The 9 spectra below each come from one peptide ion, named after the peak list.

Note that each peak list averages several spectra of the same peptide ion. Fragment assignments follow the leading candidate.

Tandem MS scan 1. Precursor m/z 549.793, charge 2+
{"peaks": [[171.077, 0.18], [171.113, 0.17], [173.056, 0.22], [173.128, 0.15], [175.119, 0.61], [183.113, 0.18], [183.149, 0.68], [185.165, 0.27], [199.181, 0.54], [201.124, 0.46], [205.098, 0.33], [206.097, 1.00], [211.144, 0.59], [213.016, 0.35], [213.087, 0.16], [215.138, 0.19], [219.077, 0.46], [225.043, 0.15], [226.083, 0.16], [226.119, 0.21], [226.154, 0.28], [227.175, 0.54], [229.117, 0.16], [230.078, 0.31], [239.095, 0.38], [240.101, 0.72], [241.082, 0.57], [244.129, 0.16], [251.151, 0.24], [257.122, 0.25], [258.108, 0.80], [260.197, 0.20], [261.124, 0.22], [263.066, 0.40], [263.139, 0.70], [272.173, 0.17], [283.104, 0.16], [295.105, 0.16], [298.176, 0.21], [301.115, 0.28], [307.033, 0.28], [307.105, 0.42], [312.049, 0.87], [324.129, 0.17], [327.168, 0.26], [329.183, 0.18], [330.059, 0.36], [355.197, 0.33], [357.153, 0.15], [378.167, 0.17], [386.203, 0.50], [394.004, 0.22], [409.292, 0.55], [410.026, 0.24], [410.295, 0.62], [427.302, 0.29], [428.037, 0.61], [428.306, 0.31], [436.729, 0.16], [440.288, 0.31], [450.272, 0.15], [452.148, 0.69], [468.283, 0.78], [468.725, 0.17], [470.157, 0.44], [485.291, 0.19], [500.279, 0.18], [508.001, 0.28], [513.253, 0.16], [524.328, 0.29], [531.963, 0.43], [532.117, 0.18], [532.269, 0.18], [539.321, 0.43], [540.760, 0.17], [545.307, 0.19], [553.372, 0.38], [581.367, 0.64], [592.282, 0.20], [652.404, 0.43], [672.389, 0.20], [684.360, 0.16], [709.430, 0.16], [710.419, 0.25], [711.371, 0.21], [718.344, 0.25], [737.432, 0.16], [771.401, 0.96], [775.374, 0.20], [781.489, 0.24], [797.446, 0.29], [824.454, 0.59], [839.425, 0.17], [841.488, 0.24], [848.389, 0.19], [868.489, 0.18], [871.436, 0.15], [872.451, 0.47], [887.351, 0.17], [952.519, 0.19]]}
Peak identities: b2 211.144 | b5 468.283 | b6 581.367 | b7 652.404 | b8 709.430 | b9 824.454 | b10 952.519 | y2-H2O 257.122 | y2-NH3 258.108 | b5-H2O 450.272 | a2 183.149 | a5 440.288 | a6 553.372
Match: IPISGIAGDQQ - very strong
Monoisotopic mass: 1097.5717 Da

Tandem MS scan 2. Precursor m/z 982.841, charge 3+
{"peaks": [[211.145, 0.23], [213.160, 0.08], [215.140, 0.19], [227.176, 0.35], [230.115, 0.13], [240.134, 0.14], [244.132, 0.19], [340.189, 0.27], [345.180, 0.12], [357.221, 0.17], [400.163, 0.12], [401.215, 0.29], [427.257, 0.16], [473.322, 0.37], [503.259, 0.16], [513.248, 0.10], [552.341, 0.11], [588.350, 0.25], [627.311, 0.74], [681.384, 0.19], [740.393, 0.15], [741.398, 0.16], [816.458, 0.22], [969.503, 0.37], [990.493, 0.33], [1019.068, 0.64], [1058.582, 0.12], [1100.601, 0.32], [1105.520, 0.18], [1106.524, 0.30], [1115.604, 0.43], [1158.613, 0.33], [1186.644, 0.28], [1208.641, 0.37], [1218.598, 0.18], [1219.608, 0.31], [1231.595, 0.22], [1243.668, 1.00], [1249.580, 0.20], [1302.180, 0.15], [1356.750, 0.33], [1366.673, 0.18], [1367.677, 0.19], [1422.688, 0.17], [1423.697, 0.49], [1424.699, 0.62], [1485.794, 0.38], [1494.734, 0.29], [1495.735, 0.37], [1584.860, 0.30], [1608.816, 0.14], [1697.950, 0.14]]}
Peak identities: y4 473.322 | y5 588.350 | y7 816.458 | y9 1058.582 | y10 1115.604 | y11 1186.644 | y12 1243.668 | y13 1356.750 | y14 1485.794 | y15 1584.860 | y16 1697.950 | y19 2+ 1019.068 | y20 2+ 1100.601 | y22 2+ 1208.641 | b4 345.180 | b11 1249.580 | b3-H2O 240.134 | b5-H2O 513.248 | internal PL 211.145 | internal IV 213.160 | internal IL 227.176 | internal PLE 340.189 | internal YPLE 503.259 | internal PLEIV 552.341 | internal PLEIVE 681.384
Match: ISGSWTDYPLEIVEIGAGEILDDGLRK - very strong
Monoisotopic mass: 2945.5022 Da

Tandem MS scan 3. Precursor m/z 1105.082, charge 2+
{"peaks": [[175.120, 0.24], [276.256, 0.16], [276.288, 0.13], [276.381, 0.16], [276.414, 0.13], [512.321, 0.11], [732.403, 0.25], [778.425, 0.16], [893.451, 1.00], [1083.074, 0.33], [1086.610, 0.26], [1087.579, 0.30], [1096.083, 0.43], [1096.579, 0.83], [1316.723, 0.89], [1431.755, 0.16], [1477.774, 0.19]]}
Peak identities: y1 175.120 | y7 732.403 | y13 1316.723 | y14 1431.755 | b4 512.321 | b6 778.425 | b7 893.451 | b13 1477.774 | p-H2O 2+ 1096.083 | p-NH3 2+ 1096.579
Match: IIREHEDTLAGIEATGVTQR - strong
Monoisotopic mass: 2208.1499 Da

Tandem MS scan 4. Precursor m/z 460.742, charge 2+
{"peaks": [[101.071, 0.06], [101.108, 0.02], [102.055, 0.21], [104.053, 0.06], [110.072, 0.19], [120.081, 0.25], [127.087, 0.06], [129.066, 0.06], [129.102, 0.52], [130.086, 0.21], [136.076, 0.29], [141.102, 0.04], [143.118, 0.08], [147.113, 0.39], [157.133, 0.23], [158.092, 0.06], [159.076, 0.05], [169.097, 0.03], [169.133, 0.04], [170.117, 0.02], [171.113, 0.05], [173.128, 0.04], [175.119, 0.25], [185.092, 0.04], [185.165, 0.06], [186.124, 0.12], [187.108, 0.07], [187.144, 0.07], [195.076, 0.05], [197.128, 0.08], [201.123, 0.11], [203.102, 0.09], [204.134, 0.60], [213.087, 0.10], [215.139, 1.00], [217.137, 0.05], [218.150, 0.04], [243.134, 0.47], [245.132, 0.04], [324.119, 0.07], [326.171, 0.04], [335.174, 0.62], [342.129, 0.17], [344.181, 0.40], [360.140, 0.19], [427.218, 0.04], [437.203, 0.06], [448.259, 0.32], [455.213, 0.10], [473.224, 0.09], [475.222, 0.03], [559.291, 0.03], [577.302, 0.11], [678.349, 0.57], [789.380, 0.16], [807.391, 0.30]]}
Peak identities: y1 147.113 | y2 204.134 | y3 335.174 | y4 448.259 | y5 577.302 | y6 678.349 | y7 807.391 | b2 243.134 | b3 344.181 | b4 473.224 | y1-H2O 129.102 | y1-NH3 130.086 | y2-H2O 186.124 | y2-NH3 187.108 | y5-H2O 559.291 | y7-H2O 789.380 | b3-H2O 326.171 | b4-H2O 455.213 | a2 215.139 | internal LM-CO 217.137 | internal LM 245.132 | internal ETE-H2O 342.129 | internal ETE 360.140 | internal TELM 475.222 | immonium K 101.108 | immonium E 102.055 | immonium M 104.053
Match: IETELMGK - very strong
Monoisotopic mass: 919.4685 Da

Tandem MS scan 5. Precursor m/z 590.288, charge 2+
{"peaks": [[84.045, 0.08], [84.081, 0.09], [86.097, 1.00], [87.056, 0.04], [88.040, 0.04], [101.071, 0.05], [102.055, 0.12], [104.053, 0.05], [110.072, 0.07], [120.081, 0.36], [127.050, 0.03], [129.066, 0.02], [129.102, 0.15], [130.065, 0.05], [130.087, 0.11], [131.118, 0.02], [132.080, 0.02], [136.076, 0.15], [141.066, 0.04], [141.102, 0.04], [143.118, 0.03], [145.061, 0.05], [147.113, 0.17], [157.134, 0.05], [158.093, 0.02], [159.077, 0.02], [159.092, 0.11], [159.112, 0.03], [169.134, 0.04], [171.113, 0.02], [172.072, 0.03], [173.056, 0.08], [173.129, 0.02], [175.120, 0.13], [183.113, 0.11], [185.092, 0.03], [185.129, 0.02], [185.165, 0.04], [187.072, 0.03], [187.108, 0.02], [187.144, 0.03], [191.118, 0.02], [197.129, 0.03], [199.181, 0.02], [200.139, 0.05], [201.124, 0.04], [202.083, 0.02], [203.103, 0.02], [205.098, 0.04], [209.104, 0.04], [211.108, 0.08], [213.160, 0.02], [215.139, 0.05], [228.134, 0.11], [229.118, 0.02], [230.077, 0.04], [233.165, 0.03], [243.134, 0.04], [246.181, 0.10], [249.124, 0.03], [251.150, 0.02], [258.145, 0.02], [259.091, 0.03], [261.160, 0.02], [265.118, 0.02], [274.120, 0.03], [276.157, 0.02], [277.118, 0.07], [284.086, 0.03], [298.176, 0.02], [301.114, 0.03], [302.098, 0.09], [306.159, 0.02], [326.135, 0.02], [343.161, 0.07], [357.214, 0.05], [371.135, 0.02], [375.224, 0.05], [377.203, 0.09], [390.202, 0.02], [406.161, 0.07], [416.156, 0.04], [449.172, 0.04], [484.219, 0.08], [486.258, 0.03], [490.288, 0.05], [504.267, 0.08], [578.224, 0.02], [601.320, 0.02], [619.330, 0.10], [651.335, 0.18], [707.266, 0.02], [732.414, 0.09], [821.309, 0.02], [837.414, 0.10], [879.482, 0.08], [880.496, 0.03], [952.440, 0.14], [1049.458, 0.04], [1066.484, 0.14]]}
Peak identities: y1 147.113 | y2 246.181 | y3 375.224 | y4 504.267 | y5 651.335 | y6 837.414 | y7 952.440 | y8 1066.484 | b2 228.134 | b3 343.161 | y1-H2O 129.102 | y1-NH3 130.087 | y3-H2O 357.214 | y4-H2O 486.258 | y8-NH3 1049.458 | b2-NH3 211.108 | b3-NH3 326.135 | a2 200.139 | internal EV-CO 201.124 | internal ND-CO 202.083 | internal EV 229.118 | internal ND 230.077 | internal FE-CO 249.124 | internal EE 259.091 | internal FE 277.118 | internal FEE 406.161 | internal NDW 416.156 | internal DWFE 578.224 | immonium E-H2O 84.045 | immonium K-NH3 84.081 | immonium L/I 86.097 | immonium N 87.056 | immonium D 88.040 | immonium E 102.055 | immonium F 120.081 | immonium W 159.092
Match: INDWFEEVK - very strong
Monoisotopic mass: 1178.5608 Da

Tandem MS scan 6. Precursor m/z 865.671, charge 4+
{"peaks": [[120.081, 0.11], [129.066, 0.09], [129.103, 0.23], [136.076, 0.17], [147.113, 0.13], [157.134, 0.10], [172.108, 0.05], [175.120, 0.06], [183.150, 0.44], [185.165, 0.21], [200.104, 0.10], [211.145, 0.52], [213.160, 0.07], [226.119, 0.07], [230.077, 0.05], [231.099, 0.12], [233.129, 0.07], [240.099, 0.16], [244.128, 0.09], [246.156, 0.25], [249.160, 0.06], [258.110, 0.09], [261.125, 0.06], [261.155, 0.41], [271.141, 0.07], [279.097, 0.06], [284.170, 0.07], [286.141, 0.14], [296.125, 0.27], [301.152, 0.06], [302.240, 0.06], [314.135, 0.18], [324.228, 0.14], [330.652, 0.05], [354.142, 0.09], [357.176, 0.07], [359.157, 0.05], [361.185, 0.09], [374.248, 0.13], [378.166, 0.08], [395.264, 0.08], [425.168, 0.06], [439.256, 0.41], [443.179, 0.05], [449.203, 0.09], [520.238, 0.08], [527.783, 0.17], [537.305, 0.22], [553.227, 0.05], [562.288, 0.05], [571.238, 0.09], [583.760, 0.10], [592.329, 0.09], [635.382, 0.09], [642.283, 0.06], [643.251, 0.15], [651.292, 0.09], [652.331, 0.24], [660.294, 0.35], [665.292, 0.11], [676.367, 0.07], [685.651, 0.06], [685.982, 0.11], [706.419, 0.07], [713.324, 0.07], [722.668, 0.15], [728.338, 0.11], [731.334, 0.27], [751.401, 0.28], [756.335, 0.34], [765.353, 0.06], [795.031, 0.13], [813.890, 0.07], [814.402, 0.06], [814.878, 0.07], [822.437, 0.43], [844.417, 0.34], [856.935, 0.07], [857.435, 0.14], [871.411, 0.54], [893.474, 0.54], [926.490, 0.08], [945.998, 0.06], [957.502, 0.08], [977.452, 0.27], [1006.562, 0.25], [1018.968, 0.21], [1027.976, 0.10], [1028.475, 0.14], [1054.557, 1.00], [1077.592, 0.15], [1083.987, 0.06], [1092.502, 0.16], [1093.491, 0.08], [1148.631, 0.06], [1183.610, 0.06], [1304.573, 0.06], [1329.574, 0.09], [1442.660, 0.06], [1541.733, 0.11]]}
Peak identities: y1 147.113 | y2 261.155 | y3 374.248 | y4 537.305 | y5 652.331 | y6 751.401 | y7 822.437 | y8 893.474 | y9 1006.562 | y10 1077.592 | y11 1148.631 | b2 211.145 | b3 324.228 | b4 439.256 | b6 635.382 | b7 706.419 | b9 926.490 | b11 2+ 592.329 | b13 2+ 676.367 | b15 2+ 813.890 | b16 2+ 871.411 | b18 2+ 977.452 | b19 2+ 1027.976 | b20 2+ 1092.502 | y1-H2O 129.103 | y2-NH3 244.128 | b19-H2O 2+ 1018.968 | b20-NH3 2+ 1083.987 | a2 183.150 | internal AG 129.066 | internal QA-CO 172.108 | internal QA 200.104 | internal TE 231.099 | internal EQ-H2O 240.099 | internal EQ 258.110 | internal QAA 271.141 | internal DY 279.097 | internal AVD 286.141 | internal PDT-H2O 296.125 | internal PDT 314.135 | internal AAVD 357.176 | internal TEQ 359.157 | internal VDY 378.166 | internal PDTE 443.179 | internal AVDY 449.203 | internal PDTEQ 571.238 | internal PDTEQA 642.283 | immonium Y 136.076 | b15 2+ 13C 814.402 | b19 2+ 13C 1028.475
Match: IPLDPVAGYKEPAC(+57.02)DDPDTEQAALAAVDYINK - very strong
Monoisotopic mass: 3458.6552 Da

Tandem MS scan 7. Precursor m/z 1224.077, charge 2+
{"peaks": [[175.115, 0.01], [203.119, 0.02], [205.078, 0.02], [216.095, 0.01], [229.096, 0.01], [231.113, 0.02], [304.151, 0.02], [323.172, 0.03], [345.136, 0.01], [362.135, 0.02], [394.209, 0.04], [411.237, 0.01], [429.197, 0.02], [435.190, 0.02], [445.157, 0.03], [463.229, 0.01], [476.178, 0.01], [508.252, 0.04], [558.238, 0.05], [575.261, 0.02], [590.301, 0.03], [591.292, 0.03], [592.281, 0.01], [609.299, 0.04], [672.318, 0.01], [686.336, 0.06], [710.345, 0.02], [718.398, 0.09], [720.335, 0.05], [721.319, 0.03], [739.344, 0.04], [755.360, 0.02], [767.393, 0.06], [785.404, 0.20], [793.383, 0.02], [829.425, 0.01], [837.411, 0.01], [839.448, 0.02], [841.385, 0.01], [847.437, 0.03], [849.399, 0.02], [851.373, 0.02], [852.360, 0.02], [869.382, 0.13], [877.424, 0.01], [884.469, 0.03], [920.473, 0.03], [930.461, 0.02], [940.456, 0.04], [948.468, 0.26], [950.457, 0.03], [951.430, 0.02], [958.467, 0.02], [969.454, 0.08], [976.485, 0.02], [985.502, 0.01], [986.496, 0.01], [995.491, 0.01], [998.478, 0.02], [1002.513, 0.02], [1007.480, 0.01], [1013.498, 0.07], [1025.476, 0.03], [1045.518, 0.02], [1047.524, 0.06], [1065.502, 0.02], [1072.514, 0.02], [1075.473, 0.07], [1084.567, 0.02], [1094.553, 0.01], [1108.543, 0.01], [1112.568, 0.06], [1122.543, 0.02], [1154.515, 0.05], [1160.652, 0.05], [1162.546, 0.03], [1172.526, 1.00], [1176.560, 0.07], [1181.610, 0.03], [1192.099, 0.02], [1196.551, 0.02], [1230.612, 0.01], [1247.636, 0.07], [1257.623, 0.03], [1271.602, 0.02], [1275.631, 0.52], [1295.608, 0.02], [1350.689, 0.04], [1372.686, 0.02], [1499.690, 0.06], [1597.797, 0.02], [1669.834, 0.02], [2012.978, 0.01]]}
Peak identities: y3 304.151 | y4 435.190 | y11 1075.473 | y12 1172.526 | y13 1271.602 | y15 1499.690 | b4 429.197 | b5 558.238 | b6 686.336 | b7 785.404 | b8 948.468 | b9 1045.518 | b10 1176.560 | b11 1275.631 | b12 1372.686 | b15 1597.797 | b19 2012.978 | b20 2+ 1072.514 | y12-H2O 1154.515 | y20-H2O 2+ 1065.502 | b7-H2O 767.393 | b8-H2O 930.461 | b11-H2O 1257.623 | b14-NH3 2+ 755.360 | b19-NH3 2+ 998.478 | a8 920.473 | a11 1247.636 | internal MV-CO 203.119 | internal NT 216.095 | internal PM 229.096 | internal MV 231.113 | internal PPGA 323.172 | internal NTE 345.136 | internal TEM 362.135 | internal PPGAA 394.209 | internal DAEE 445.157 | internal NTEM 476.178 | internal PPGAAN 508.252
Match: IDAEEKVYPMVPPGAANTEMVGE - very strong
Monoisotopic mass: 2446.1396 Da

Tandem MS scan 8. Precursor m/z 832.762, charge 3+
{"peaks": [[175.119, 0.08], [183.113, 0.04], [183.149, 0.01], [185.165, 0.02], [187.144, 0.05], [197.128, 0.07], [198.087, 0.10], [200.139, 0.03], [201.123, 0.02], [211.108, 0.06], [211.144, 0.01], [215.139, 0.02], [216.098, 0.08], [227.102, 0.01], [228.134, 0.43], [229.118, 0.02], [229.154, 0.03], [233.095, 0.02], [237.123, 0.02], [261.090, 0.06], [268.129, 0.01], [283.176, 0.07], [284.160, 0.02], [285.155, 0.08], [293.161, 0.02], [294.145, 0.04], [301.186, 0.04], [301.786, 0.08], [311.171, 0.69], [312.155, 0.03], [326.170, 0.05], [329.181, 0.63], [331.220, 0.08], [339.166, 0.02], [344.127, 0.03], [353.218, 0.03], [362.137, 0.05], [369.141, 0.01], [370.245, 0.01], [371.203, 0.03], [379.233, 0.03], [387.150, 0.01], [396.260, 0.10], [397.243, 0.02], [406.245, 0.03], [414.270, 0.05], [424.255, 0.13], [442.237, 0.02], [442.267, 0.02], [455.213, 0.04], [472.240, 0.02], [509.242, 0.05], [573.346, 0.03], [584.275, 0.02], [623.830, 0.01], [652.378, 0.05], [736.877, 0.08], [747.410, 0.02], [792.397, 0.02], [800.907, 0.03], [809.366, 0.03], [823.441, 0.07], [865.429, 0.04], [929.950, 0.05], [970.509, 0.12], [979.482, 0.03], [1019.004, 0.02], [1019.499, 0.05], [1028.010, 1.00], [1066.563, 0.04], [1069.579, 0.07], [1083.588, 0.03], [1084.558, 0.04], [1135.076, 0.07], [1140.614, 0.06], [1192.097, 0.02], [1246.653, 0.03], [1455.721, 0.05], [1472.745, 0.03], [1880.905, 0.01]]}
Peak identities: y1 175.119 | y2 331.220 | y4 573.346 | y9 1083.588 | y10 1246.653 | y10 2+ 623.830 | y12 1472.745 | y12 2+ 736.877 | y13 2+ 800.907 | y14 2+ 865.429 | y15 2+ 929.950 | y16 2+ 979.482 | y17 2+ 1028.010 | y18 2+ 1084.558 | y19 2+ 1135.076 | y20 2+ 1192.097 | b2 228.134 | b3 329.181 | b4 442.267 | y9-NH3 1066.563 | y12-NH3 1455.721 | y13-NH3 2+ 792.397 | y17-H2O 2+ 1019.004 | y17-NH3 2+ 1019.499 | b2-NH3 211.108 | b3-H2O 311.171 | b3-NH3 312.155 | b4-H2O 424.255 | a2 200.139 | a3 301.186 | a4 414.270 | internal IP-CO 183.149 | internal TI-CO 187.144 | internal PV 197.128 | internal NT-H2O 198.087 | internal VE-CO 201.123 | internal IP 211.144 | internal TI 215.139 | internal NT 216.098 | internal PE 227.102 | internal VE 229.118 | internal GNL 285.155 | internal PVE 326.170 | internal EEQ-H2O 369.141 | internal EEQ 387.150 | internal PVEE 455.213
Match: INTIPVEEQPEYPGNLELERR - very strong
Monoisotopic mass: 2495.2656 Da

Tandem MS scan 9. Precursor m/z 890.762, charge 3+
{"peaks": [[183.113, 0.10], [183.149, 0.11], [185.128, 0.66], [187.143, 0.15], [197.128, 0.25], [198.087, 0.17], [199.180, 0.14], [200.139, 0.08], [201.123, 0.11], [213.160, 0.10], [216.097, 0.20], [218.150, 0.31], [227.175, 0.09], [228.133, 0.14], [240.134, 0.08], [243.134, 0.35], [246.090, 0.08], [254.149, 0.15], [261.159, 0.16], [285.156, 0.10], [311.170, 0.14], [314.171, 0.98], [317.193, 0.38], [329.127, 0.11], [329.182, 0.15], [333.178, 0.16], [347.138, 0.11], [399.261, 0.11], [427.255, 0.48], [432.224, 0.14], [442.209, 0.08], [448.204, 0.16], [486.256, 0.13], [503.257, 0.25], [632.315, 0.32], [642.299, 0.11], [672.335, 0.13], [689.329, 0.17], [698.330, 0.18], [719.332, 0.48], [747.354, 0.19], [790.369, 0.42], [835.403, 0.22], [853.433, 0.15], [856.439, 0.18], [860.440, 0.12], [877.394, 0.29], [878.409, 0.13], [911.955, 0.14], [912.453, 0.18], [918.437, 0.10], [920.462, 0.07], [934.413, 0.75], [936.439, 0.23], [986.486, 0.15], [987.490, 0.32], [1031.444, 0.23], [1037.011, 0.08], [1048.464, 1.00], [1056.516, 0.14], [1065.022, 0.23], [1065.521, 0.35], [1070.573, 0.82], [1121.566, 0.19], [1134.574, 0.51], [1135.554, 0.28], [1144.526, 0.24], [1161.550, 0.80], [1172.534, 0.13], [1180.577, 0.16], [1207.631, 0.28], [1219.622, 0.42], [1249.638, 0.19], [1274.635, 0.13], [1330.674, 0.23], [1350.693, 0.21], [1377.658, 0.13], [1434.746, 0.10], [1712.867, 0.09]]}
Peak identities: y3 317.193 | y4 432.224 | y5 503.257 | y7 719.332 | y8 790.369 | y9 877.394 | y10 934.413 | y11 1048.464 | y12 1161.550 | y13 1274.635 | y18 2+ 918.437 | b2 243.134 | b4 486.256 | b5 672.335 | b6 835.403 | b7 936.439 | b9 1180.577 | y11-NH3 1031.444 | y12-NH3 1144.526 | internal GSA-H2O 198.087 | internal GSA 216.097 | internal ING 285.156 | y9 13C 878.409
Match: IEKDWYTLMN(+0.98)TIINGSASEADAAR - very strong
Monoisotopic mass: 2669.2643 Da

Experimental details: Organism of origin: Escherichia coli. MS2 fragmentation method: HCD.